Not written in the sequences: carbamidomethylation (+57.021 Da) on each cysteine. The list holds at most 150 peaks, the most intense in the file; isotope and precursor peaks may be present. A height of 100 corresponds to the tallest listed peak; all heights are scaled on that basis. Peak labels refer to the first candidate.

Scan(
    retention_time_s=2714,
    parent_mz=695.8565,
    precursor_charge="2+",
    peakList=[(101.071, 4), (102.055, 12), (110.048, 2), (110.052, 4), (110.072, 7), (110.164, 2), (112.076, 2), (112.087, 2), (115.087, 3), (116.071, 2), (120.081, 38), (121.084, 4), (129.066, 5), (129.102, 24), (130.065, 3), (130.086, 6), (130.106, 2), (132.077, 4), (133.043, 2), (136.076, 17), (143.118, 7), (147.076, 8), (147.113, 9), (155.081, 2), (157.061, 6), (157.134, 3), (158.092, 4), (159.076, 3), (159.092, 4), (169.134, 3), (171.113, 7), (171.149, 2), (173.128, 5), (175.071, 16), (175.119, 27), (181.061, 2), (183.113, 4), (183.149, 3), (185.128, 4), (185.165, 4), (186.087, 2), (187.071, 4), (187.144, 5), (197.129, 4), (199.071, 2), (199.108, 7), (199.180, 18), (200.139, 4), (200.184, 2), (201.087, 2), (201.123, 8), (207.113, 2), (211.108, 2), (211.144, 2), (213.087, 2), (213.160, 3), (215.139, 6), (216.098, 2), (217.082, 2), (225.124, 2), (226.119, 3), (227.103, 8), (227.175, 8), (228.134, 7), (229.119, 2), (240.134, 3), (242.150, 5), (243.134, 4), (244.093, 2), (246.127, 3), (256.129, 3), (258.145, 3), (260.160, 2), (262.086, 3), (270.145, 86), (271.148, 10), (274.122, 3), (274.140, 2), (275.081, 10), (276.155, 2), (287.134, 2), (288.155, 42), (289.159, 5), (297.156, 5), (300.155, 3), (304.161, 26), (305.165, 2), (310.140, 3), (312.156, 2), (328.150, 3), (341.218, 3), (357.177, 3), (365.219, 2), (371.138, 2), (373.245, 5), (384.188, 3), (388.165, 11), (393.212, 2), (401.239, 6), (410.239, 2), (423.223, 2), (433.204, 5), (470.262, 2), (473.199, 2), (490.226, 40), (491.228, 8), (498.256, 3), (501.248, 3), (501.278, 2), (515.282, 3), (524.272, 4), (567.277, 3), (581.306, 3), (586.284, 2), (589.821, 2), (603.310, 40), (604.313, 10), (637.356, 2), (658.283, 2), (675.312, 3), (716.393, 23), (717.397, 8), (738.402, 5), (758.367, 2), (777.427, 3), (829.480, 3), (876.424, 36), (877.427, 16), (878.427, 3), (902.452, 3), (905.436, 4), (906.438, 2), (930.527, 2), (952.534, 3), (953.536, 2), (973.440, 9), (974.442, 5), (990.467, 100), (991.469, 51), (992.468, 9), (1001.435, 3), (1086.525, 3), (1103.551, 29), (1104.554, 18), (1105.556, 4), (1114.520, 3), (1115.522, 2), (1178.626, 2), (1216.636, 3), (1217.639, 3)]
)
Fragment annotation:
y1 +R	175.119
y2 +E	304.161
y3 +E	433.204
y4 +G	490.226
y5 +L	603.310
y6 +I	716.393
y7 +C	876.424
y8 +N	990.467
y9 +I	1103.551
y10 +L	1216.636
b2 +SS	175.071
b3 +L	288.155
b4 +I	401.239
b5 +N	515.282
b6 +C	675.312
y1-17	158.092
y2-17	287.134
y4-17	473.199
y5-17	586.284
y8-17	973.440
y9-17	1086.525
b2-18	157.061
b3-18	270.145
b5-17	498.256
b6-17	658.283
a2	147.076
a3	260.160
a4	373.245
int. LG-28	143.118
int. GE-28	159.076
int. LG	171.113
int. SL-28	173.128
int. SL-18	183.113
int. GE	187.071
int. LI-28	199.180
int. IN-28	200.139
int. SL	201.123
int. LI	227.175
int. IN	228.134
int. CI-28	246.127
int. CI	274.122
int. NC	275.081
int. LGE	300.155
int. LIN	341.218
int. INC	388.165
int. LINC	501.248
imm. E	102.055
imm. R-17	112.087
imm. C(cam)	133.043
int. LI-28 13C	200.184
b3-18 13C	271.148
b3 13C	289.159
y2 13C	305.165
y4 13C	491.228
y5 13C	604.313
y6 13C	717.397
y7 13C	877.427
y7 13C2	878.427
y8-17 13C	974.442
y8 13C	991.469
y8 13C2	992.468
y9 13C	1104.554
y9 13C2	1105.556
y10 13C	1217.639
Best match: SSLINCILGEER [99%]
Modified residues: only the fixed ones; Molecular formula: C57H99N17O21S; Theoretical neutral mass: 1389.6922 Da; Mass error: +4.5 ppm; Matched intensity: 71%; Protein match: GTPase Der (engA, L7VQ97); Taxon: Thermoclostridium stercorarium; Stretches of unproven order: none

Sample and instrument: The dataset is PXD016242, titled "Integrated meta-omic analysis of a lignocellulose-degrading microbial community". The digestion used trypsin. Measured on Q Exactive (HCD).